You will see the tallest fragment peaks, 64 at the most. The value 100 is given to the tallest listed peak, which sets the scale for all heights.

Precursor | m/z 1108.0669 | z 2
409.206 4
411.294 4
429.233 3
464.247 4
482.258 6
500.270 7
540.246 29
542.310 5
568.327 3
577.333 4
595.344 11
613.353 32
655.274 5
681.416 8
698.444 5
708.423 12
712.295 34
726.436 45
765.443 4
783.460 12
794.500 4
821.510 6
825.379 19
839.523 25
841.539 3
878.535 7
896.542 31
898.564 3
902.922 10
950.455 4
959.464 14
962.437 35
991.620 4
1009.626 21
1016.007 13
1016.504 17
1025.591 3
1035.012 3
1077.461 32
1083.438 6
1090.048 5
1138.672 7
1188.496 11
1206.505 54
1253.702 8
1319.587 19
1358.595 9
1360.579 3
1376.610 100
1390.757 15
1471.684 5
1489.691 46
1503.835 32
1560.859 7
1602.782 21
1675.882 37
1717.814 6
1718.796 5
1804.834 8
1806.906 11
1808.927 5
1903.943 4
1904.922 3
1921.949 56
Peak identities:
409.21 y3
540.25 y4
655.27 y5
712.30 y6
825.38 y7
962.44 y8
1077.46 y9
1206.51 y10
1319.59 y11
1376.61 y12
1489.69 y13
1602.78 y14
1717.81 y15
1804.83 y16
902.92 y16^2+
959.46 y17^2+
1016.01 y18^2+
411.29 b4
613.35 b6
726.44 b7
839.52 b8
896.54 b9
1009.63 b10
1138.67 b11
1253.70 b12
1390.76 b13
1503.84 b14
1560.86 b15
1675.88 b16
1921.95 b18
1035.01 b19^2+
1188.50 y10-H2O
1358.60 y12-H2O
1471.68 y13-H2O
950.46 y17-H2O^2+
595.34 b6-H2O
708.42 b7-H2O
821.51 b8-H2O
878.54 b9-H2O
991.62 b10-H2O
1903.94 b18-H2O
698.44 a7
429.23 internal ILSD
1016.50 y18^2+ M+1
Possible identities:
1. IAILSDILGIEDHLGDMDFK, 0.50
2. IAILSDILGLEDHLGDMDFK, 0.50
Mass alone cannot separate the I and L versions.

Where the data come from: The peptides come from proteins digested with trypsin. Acquisition details: instrument LTQ Orbitrap Velos, fragmentation CID.